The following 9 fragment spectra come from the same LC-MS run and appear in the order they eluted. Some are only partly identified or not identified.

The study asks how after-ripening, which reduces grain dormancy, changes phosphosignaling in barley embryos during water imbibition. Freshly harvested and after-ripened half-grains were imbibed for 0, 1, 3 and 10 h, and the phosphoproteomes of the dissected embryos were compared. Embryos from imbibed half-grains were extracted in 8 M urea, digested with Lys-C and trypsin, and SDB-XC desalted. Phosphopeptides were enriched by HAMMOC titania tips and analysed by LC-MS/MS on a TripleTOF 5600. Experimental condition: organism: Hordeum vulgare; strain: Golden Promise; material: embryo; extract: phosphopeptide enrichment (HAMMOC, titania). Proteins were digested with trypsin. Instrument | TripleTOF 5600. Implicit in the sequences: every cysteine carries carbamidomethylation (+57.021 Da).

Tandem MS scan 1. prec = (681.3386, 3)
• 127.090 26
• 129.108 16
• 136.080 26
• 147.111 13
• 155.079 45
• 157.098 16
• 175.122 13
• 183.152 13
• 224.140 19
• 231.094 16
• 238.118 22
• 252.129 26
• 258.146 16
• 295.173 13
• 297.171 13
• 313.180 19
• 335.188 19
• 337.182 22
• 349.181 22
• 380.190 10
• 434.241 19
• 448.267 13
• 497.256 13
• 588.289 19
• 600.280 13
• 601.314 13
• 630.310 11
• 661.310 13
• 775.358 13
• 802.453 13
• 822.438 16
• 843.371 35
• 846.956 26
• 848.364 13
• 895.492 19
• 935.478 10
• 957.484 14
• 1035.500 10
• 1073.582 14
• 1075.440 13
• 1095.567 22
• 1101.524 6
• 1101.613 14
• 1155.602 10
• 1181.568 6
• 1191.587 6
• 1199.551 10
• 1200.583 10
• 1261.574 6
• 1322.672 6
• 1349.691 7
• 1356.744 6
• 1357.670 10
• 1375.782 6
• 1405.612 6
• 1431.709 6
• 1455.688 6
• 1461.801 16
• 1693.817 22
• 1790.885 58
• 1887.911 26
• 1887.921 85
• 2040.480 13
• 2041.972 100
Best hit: GPPPPAAPSAPLFSTDKS[Phospho]PK - 0.75; anything else - 0.25
Peak annotations: 147.111 (y1); 1199.551 (y10); 600.280 (y10++); 1693.817 (y16); 1887.921 (y18); 155.079 (b2); 252.129 (b3); 349.181 (b4); 313.180 (y3-H3PO4); 224.140 (a3); 2041.972 (parent); 337.182 (PPAA internal); 661.310 (PLFSTD internal)

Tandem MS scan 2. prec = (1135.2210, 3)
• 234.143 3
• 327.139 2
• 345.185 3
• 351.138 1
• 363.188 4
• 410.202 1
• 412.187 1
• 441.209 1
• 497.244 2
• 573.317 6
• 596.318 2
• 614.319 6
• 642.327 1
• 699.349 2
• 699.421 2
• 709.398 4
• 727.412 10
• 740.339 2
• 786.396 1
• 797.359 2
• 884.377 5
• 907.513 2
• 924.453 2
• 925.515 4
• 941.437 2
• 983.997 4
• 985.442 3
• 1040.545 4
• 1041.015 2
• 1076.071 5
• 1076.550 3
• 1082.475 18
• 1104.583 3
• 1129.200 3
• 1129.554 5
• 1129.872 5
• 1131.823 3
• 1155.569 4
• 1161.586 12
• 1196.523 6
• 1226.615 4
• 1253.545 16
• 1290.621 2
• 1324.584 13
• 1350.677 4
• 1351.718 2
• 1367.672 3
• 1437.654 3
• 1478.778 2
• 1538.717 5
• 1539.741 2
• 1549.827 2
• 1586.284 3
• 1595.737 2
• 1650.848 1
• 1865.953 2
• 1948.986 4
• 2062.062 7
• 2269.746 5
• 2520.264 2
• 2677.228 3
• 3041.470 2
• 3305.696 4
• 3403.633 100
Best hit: LHTYVLPTPNDVQATSQTIAGNPTSGS[Phospho]PIESK - 0.90; LHTYVLPTPNDVQATSQTIAGNPTS[Phospho]GSPIESK - 0.05
Calculated mass: 3402.6344 Da
Matched intensity: 84%
Bond coverage: 18 of 31
Peak annotations under the best match: 234.143 (y2); 363.188 (y3); 573.317 (y5); 797.359 (y7); 884.377 (y8); 985.442 (y9); 1082.475 (y10); 1196.523 (y11); 1253.545 (y12); 1324.584 (y13); 1437.654 (y14); 1538.717 (y15); 2677.228 (y26); 614.319 (b5); 727.412 (b6); 925.515 (b8); 1478.778 (b13); 1549.827 (b14); 1650.848 (b15); 1865.953 (b17); 983.997 (b18++); 1040.545 (b19++); 1076.071 (b20++); 1104.583 (b21++); 1161.586 (b22++); 2520.264 (b24); 3041.470 (b29); 786.396 (y8-H3PO4); 1155.569 (y12-H3PO4); 1226.615 (y13-H3PO4); 497.244 (b4-H2O); 596.318 (b5-H2O); 709.398 (b6-H2O); 907.513 (b8-H2O); 924.453 (b17-H2O++); 1948.986 (b18-H2O); 2062.062 (b19-H2O); 699.421 (a6); 1129.200 (parent-H2O+++); 1129.554 (parent-NH3+++); 3403.633 (parent); 410.202 (PTPN internal)

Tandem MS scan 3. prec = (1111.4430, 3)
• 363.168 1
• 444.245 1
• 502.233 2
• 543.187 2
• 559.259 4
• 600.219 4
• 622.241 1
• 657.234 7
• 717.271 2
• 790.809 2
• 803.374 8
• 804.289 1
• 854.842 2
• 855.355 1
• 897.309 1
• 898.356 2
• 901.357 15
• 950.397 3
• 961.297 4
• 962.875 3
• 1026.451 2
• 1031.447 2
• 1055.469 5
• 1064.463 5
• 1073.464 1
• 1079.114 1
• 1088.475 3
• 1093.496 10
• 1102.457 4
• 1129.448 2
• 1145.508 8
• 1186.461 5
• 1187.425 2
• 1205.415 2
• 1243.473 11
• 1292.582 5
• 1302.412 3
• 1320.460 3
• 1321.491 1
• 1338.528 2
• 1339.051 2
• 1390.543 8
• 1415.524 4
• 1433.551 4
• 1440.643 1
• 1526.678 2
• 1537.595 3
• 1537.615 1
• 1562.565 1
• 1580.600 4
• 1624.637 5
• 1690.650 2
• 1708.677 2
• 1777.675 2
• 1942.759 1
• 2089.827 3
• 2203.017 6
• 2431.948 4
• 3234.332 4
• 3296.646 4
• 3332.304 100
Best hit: EGM[Oxidation]GGGGM[Oxidation]HDPFDIFQSFFGGGGNPFGGGGS[Phospho]SR - 0.50; EGM[Oxidation]GGGGM[Oxidation]HDPFDIFQSFFGGGGNPFGGGGSS[Phospho]R - 0.45
Peak annotations under the best match: 543.187 (y5); 600.219 (y6); 657.234 (y7); 804.289 (y8); 901.357 (y9); 1129.448 (y12); 1186.461 (y13); 1243.473 (y14); 622.241 (y14++); 1390.543 (y15); 1537.615 (y16); 1624.637 (y17); 950.397 (y19++); 1064.463 (y21++); 961.297 (b10); 1205.415 (b12); 1320.460 (b13); 1433.551 (b14); 717.271 (b14++); 1580.600 (b15); 790.809 (b15++); 1708.677 (b16); 854.842 (b16++); 898.356 (b17++); 1942.759 (b18); 2089.827 (b19); 1102.457 (b21++); 2431.948 (b24); 1338.528 (b26++); 502.233 (y6-H3PO4); 559.259 (y7-H3PO4); 803.374 (y9-H3PO4); 1031.447 (y12-H3PO4); 1088.475 (y13-H3PO4); 1145.508 (y14-H3PO4); 1292.582 (y15-H3PO4); 1526.678 (y17-H3PO4); 897.309 (b10-CH4SO); 1187.425 (b12-H2O); 1415.524 (b14-H2O); 1690.650 (b16-H2O); 1777.675 (b17-H2O); 962.875 (b18-H2O++); 3332.304 (parent)

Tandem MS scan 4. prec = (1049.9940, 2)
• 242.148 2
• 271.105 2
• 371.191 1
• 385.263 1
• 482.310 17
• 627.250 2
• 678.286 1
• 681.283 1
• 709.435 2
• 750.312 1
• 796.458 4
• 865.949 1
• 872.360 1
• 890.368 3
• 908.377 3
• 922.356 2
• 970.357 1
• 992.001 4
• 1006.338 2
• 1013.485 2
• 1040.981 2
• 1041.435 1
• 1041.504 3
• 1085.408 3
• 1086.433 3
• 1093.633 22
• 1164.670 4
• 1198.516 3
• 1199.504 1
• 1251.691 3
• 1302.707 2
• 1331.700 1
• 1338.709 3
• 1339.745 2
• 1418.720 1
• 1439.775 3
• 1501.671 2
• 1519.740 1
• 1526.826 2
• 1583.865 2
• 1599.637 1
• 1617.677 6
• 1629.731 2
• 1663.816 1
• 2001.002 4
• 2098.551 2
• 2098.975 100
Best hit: NSSFGSTS[Phospho]SAPSLSNLPPIR - 0.70; NSS[Phospho]FGSTSSAPSLSNLPPIR - 0.15; NS[Phospho]SFGSTSSAPSLSNLPPIR - 0.10
Peak annotations under the best match: 385.263 (y3); 482.310 (y4); 709.435 (y6); 796.458 (y7); 1093.633 (y10); 1164.670 (y11); 1251.691 (y12); 1418.720 (y13); 1519.740 (y14); 1663.816 (y16); 681.283 (b7); 1006.338 (b10); 1617.677 (b16); 271.105 (b3-H2O); 750.312 (b8-H3PO4); 908.377 (b10-H3PO4); 1085.408 (b11-H2O); 1599.637 (b16-H2O); 1040.981 (parent-H2O++); 2098.975 (parent)

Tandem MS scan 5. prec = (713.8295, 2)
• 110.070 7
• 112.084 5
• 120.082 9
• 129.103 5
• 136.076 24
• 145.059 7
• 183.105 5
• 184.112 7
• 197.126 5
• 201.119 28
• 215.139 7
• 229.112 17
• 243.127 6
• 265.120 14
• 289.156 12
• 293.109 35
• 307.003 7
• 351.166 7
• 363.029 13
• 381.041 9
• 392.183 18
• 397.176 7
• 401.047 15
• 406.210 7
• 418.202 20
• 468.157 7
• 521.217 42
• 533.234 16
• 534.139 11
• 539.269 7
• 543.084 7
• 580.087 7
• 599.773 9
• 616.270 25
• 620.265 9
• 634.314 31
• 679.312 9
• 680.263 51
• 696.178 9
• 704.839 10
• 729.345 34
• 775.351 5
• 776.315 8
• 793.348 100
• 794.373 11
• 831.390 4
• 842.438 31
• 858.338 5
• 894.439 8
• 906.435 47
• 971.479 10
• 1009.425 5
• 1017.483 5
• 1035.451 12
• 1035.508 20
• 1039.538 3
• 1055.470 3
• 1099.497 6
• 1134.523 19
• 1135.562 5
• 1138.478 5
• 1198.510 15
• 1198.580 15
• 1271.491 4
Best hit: DIYEILM[Oxidation]DENR - 0.95
Calculated mass: 1425.6446 Da
Matched intensity: 50%
Bond coverage: 8 of 10
Peak annotations: 418.202 (y3); 533.234 (y4); 680.263 (y5); 793.348 (y6); 397.176 (y6++); 906.435 (y7); 599.773 (y9++); 392.183 (b3); 521.217 (b4); 634.314 (b5); 894.439 (b7); 1138.478 (b9); 616.270 (y5-CH4SO); 775.351 (y6-H2O); 776.315 (y6-NH3); 842.438 (y7-CH4SO); 971.479 (y8-CH4SO); 1017.483 (y8-H2O); 136.076 (Y immonium)

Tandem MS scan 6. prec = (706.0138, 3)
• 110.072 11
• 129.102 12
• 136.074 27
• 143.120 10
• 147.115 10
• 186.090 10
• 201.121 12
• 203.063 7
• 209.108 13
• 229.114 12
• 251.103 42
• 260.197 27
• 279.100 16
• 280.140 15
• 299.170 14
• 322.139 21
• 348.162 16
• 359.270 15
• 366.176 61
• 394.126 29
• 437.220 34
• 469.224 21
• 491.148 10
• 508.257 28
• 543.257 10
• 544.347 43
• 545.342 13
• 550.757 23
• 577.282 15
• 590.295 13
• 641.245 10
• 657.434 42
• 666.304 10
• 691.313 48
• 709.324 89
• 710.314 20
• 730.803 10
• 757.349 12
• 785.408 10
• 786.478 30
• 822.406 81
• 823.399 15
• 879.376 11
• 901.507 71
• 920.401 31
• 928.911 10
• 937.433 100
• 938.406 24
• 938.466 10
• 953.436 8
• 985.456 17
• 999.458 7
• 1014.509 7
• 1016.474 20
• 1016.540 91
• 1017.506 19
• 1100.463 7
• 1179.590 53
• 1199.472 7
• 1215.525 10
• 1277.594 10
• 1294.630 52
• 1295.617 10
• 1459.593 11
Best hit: DLHAASNIDYDDEINAVLK - 0.99
Calculated mass: 2115.0120 Da
Matched intensity: 80%
Bond coverage: 15 of 18
Peak annotations: 147.115 (y1); 260.197 (y2); 359.270 (y3); 544.347 (y5); 657.434 (y6); 786.478 (y7); 901.507 (y8); 1016.540 (y9); 1179.590 (y10); 590.295 (y10++); 1294.630 (y11); 229.114 (b2); 366.176 (b3); 437.220 (b4); 508.257 (b5); 709.324 (b7); 822.406 (b8); 937.433 (b9); 469.224 (b9++); 550.757 (b10++); 1215.525 (b11); 1459.593 (b13); 879.376 (b16++); 928.911 (b17++); 985.456 (b18++); 129.102 (y1-H2O); 1277.594 (y11-NH3); 348.162 (b3-H2O); 577.282 (b6-H2O); 691.313 (b7-H2O); 920.401 (b9-NH3); 201.121 (a2); 251.103 (DY-CO internal); 279.100 (DY internal); 280.140 (HAA internal); 299.170 (INA internal); 394.126 (DYD internal); 110.072 (H immonium); 136.074 (Y immonium)

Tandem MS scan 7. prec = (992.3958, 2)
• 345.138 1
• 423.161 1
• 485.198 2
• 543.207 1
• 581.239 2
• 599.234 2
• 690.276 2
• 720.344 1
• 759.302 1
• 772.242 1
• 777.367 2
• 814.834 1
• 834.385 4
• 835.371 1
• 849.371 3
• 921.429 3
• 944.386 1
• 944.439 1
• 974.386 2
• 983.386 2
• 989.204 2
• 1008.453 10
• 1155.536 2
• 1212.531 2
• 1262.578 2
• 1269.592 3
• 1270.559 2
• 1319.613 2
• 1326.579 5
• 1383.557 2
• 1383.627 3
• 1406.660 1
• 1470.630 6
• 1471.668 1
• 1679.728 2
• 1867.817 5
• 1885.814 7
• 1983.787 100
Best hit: TSSS[Phospho]ASGGGGFSSGGGNNM[Oxidation]LR - 0.50; TSS[Phospho]SASGGGGFSSGGGNNM[Oxidation]LR - 0.35; TS[Phospho]SSASGGGGFSSGGGNNM[Oxidation]LR - 0.10
Peak annotations under the best match: 720.344 (y6); 777.367 (y7); 834.385 (y8); 921.429 (y9); 1008.453 (y10); 1155.536 (y11); 1212.531 (y12); 1326.579 (y14); 1383.627 (y15); 1470.630 (y16); 772.242 (b9); 1262.578 (y14-CH4SO); 1319.613 (y15-CH4SO); 849.371 (y19-H3PO4++); 345.138 (b4-H3PO4); 983.386 (parent-H2O++); 1983.787 (parent)

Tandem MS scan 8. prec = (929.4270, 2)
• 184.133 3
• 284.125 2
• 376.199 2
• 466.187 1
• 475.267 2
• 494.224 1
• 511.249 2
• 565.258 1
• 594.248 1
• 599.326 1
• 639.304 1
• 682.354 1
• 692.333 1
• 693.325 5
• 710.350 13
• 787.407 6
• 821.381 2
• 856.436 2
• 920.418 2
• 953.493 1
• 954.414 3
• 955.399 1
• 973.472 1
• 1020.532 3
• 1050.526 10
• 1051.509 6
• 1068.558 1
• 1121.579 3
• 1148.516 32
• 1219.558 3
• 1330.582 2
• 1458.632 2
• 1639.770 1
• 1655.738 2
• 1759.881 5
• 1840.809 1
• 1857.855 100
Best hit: GPEVQQAPPS[Phospho]PSQVSNR - 0.98
Calculated mass: 1856.8418 Da
Matched intensity: 87%
Bond coverage: 8 of 16
Peak annotations: 376.199 (y3); 475.267 (y4); 787.407 (y7); 954.414 (y8); 1148.516 (y10); 1219.558 (y11); 284.125 (b3); 511.249 (b5); 639.304 (b6); 710.350 (b7); 856.436 (y8-H3PO4); 953.493 (y9-H3PO4); 1050.526 (y10-H3PO4); 1121.579 (y11-H3PO4); 1330.582 (y12-NH3); 1458.632 (y13-NH3); 494.224 (b5-NH3); 692.333 (b7-H2O); 693.325 (b7-NH3); 973.472 (b10-H3PO4); 682.354 (a7); 920.418 (parent-H2O++); 1857.855 (parent)

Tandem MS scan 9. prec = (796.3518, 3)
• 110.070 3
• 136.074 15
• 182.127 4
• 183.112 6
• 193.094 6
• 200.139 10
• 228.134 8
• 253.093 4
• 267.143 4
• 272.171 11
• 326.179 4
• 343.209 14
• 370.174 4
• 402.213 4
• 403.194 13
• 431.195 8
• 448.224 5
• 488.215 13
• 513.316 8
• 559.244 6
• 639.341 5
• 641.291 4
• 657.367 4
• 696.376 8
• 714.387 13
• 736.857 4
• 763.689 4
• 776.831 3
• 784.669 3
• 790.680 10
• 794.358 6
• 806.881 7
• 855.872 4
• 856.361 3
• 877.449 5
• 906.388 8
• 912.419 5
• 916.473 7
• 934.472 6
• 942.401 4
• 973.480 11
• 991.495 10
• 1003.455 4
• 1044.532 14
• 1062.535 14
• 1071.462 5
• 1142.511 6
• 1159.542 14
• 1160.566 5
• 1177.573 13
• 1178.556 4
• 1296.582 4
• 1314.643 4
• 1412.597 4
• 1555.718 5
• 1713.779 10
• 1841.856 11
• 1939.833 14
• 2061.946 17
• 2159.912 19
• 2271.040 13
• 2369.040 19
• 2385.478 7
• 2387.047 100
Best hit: QVGYGATGTGT[Phospho]HDAGGYGGSGIAPR - 0.70; QVGYGATGT[Phospho]GTHDAGGYGGSGIAPR - 0.30
Peak annotations under the best match: 272.171 (y2); 343.209 (y3); 513.316 (y5); 657.367 (y7); 714.387 (y8); 877.449 (y9); 934.472 (y10); 991.495 (y11); 1062.535 (y12); 1177.573 (y13); 776.831 (y16++); 855.872 (y18++); 906.388 (y19++); 1939.833 (y21); 2159.912 (y23); 228.134 (b2); 448.224 (b4); 326.179 (y3-NH3); 696.376 (y8-H2O); 916.473 (y10-H2O); 973.480 (y11-H2O); 1044.532 (y12-H2O); 1159.542 (y13-H2O); 1555.718 (y17-H3PO4); 806.881 (y18-H3PO4++); 1713.779 (y19-H3PO4); 1841.856 (y21-H3PO4); 2061.946 (y23-H3PO4); 1071.462 (y23-H2O++); 267.143 (b3-H2O); 431.195 (b4-NH3); 488.215 (b5-NH3); 559.244 (b6-NH3); 200.139 (a2); 763.689 (parent-H3PO4+++); 790.680 (parent-NH3+++); 2387.047 (parent); 253.093 (HD internal); 110.070 (H immonium); 136.074 (Y immonium)